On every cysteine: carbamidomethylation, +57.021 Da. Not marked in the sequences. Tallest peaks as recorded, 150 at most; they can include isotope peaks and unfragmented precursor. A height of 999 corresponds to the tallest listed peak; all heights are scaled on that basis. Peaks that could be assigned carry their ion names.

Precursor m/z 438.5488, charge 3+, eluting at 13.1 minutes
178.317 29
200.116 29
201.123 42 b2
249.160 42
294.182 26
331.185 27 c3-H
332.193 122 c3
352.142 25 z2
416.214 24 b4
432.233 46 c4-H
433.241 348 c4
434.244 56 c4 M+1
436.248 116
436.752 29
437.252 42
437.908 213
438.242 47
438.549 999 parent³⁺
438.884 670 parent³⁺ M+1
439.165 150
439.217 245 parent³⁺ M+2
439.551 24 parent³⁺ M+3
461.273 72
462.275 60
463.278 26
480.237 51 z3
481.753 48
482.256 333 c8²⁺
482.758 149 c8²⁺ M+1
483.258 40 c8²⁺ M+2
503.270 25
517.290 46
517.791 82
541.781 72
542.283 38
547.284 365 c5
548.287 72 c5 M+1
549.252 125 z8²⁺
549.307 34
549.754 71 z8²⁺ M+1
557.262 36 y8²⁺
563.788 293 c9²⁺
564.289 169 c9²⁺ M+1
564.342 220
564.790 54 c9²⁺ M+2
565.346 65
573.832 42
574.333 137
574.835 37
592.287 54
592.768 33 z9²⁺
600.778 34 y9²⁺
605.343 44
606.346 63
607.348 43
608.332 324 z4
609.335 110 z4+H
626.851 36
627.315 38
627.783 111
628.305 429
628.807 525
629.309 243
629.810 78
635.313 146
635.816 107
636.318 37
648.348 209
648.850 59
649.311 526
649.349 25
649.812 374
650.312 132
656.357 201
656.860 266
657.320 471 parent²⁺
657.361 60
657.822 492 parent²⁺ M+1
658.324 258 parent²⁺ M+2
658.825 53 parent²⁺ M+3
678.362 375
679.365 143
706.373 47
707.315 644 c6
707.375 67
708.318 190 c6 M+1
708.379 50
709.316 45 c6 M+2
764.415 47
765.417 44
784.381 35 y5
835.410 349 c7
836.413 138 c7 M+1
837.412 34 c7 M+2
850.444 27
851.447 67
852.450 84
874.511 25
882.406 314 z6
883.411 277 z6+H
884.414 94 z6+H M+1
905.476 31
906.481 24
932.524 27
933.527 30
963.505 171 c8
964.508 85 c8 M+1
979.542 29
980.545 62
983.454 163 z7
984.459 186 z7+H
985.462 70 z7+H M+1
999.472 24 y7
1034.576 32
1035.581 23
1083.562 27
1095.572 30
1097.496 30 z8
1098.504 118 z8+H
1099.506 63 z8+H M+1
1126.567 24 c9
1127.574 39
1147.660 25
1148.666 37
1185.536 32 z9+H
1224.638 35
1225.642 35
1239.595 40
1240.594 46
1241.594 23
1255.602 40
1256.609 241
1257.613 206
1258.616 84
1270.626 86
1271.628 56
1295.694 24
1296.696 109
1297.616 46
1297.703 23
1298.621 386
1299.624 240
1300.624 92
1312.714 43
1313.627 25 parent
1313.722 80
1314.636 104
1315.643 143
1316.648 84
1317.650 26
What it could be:
1. LSNTNCKKYW (0.99)
Formula: C58H88N16O17S; Theoretical neutral mass: 1312.6234 Da; Explained intensity: 50%; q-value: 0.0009; Protein: Chymotrypsinogen A (P00766); Location: 163-172; Measured neutral mass: 1312.625 Da

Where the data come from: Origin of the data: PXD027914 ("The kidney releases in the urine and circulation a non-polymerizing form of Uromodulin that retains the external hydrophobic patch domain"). Derived from Homo sapiens. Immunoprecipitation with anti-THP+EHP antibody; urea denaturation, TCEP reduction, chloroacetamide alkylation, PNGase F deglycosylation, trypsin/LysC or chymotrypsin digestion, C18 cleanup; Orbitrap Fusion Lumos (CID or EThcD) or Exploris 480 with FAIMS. Conditions of this sample: method: Orbitrap Fusion Lumos, chymotrypsin digest, EThcD. Enzyme: chymotrypsin. Fragmented by EThcD.